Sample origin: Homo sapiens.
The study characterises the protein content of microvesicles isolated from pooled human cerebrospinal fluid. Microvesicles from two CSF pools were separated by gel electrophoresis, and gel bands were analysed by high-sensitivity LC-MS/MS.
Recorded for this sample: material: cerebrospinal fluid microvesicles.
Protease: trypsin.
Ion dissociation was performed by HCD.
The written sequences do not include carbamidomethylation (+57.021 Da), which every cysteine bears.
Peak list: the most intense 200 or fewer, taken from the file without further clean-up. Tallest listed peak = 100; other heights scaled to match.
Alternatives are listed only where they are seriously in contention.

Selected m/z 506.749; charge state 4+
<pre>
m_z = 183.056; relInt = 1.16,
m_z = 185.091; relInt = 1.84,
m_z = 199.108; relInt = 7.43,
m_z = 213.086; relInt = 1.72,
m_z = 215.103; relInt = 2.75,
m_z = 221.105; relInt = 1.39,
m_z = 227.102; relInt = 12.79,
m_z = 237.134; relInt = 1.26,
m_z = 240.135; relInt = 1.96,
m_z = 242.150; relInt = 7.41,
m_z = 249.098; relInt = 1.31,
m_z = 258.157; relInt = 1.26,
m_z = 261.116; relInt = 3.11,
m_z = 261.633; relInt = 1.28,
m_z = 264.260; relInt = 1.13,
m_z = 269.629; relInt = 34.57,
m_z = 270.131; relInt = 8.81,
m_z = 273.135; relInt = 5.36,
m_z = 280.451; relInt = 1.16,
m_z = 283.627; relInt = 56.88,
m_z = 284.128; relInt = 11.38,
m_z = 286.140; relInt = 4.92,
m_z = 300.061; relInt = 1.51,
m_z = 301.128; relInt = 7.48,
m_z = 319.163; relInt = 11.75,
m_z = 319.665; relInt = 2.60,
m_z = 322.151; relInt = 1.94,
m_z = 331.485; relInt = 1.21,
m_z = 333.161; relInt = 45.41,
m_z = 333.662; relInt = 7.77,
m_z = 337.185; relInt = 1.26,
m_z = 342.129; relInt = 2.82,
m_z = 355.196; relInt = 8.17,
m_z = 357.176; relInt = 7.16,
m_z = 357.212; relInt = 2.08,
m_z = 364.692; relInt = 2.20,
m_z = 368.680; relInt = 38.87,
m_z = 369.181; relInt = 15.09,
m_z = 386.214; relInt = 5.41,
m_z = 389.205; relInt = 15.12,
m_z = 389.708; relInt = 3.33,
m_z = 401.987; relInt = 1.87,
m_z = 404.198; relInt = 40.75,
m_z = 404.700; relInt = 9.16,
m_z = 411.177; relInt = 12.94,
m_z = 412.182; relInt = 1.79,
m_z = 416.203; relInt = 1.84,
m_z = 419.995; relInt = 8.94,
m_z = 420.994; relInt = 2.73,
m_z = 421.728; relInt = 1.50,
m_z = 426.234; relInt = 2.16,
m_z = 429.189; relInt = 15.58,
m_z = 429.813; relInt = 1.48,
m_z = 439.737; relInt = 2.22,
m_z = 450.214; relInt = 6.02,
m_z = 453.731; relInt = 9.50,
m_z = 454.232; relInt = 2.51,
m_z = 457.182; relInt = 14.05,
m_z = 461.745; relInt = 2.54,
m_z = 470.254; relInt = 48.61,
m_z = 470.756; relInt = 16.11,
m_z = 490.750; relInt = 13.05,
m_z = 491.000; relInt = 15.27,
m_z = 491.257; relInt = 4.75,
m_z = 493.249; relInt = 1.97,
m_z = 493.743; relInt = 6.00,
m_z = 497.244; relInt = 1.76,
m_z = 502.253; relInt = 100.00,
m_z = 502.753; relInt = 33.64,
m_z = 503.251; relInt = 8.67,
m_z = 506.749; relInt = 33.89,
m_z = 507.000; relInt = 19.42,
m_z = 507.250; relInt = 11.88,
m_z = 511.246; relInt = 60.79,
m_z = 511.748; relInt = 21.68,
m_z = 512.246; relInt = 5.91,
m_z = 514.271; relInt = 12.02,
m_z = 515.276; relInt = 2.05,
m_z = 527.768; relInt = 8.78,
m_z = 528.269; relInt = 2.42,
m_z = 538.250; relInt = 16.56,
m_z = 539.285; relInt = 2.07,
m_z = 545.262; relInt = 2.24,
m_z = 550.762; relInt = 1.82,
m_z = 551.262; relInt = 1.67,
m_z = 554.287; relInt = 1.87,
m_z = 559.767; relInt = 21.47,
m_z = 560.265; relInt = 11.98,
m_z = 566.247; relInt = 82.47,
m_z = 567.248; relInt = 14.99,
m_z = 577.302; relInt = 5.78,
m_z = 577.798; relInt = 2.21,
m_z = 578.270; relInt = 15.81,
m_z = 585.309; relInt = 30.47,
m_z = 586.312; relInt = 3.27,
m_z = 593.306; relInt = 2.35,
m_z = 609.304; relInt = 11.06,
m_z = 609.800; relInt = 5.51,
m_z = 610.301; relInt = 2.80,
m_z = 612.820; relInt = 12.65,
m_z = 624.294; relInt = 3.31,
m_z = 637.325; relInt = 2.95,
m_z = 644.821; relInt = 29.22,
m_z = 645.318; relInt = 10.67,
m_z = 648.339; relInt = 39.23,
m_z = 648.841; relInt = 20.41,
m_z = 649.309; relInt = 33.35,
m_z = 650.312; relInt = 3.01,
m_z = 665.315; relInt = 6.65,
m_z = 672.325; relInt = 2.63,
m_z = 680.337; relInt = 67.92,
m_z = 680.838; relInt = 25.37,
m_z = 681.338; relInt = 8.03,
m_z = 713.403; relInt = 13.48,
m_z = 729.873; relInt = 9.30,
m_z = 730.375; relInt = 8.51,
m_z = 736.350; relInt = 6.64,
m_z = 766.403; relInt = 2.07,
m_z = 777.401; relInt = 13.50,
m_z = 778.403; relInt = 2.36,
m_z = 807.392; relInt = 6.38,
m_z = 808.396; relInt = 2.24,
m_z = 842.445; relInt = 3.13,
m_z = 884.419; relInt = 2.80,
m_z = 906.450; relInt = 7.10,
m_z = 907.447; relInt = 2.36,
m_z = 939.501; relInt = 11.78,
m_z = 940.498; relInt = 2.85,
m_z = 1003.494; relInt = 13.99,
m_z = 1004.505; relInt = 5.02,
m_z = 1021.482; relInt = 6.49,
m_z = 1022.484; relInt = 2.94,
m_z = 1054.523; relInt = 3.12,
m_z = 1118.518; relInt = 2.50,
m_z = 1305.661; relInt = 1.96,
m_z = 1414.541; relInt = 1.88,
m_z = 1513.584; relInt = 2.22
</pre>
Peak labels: {"322.151": "y2 +M(+15.99)R", "450.214": "y3 +Q", "578.270": "y4 +Q", "649.309": "y5 +A", "777.401": "y6 +K", "389.205": "y6++", "1003.494": "y8 +PE", "502.253": "y8++", "609.304": "y10++ +VD", "644.821": "y11++ +A", "680.337": "y12++ +A", "729.873": "y13++ +V", "301.128": "b2 +HY", "429.189": "b3 +Q", "566.247": "b4 +H", "283.627": "b4++", "665.315": "b5 +V", "333.161": "b5++", "736.350": "b6 +A", "368.680": "b6++", "807.392": "b7 +A", "404.198": "b7++", "906.450": "b8 +V", "453.731": "b8++", "1021.482": "b9 +D", "511.246": "b9++", "559.767": "b10++ +P", "624.294": "b11++ +E", "258.157": "y2-CH4SO", "386.214": "y3-CH4SO", "514.271": "y4-CH4SO", "585.309": "y5-CH4SO", "713.403": "y6-CH4SO", "842.445": "y7-CH4SO", "939.501": "y8-CH4SO", "470.254": "y8-CH4SO++", "493.249": "y8-H2O++", "493.743": "y8-NH3++", "1054.523": "y9-CH4SO", "577.302": "y10-CH4SO++", "612.820": "y11-CH4SO++", "648.339": "y12-CH4SO++", "411.177": "b3-H2O", "550.762": "b10-H2O++", "273.135": "a2", "538.250": "a4", "637.325": "a5", "490.750": "precursor-CH4SO++++", "506.749": "precursor++++", "185.091": "internal-DP-CO", "199.108": "internal-PE-CO", "213.086": "internal-DP", "215.103": "internal-VD", "227.102": "internal-PE", "237.134": "internal-HV", "242.150": "internal-VAA", "286.140": "internal-AVD", "337.185": "internal-PEK-H2O", "342.129": "internal-DPE", "355.196": "internal-PEK", "357.176": "internal-AAVD", "426.234": "internal-PEKA", "284.128": "b4++ iso1", "333.662": "b5++ iso1", "369.181": "b6++ iso1", "389.708": "y6++ iso1", "404.700": "b7++ iso1", "412.182": "b3-H2O iso1", "454.232": "b8++ iso1", "470.756": "y8-CH4SO++ iso1", "491.000": "precursor-CH4SO++++ iso1", "502.753": "y8++ iso1", "503.251": "y8++ iso2", "507.000": "precursor++++ iso1", "507.250": "precursor++++ iso2", "511.748": "b9++ iso1", "512.246": "b9++ iso2", "515.276": "y4-CH4SO iso1", "551.262": "b10-H2O++ iso1", "560.265": "b10++ iso1", "567.248": "b4 iso1", "577.798": "y10-CH4SO++ iso1", "586.312": "y5-CH4SO iso1", "609.800": "y10++ iso1", "610.301": "y10++ iso2", "645.318": "y11++ iso1", "648.841": "y12-CH4SO++ iso1", "650.312": "y5 iso1", "680.838": "y12++ iso1", "681.338": "y12++ iso2", "730.375": "y13++ iso1", "778.403": "y6 iso1", "808.396": "b7 iso1", "907.447": "b8 iso1", "940.498": "y8-CH4SO iso1", "1004.505": "y8 iso1", "1022.484": "b9 iso1"}
Peptide matches:
  HYQHVAAVDPEKAQQM(+15.99)R | confident, 99%
Mods: oxidation on M16 | Residues the ladder does not order: H1-Y2, M16-R17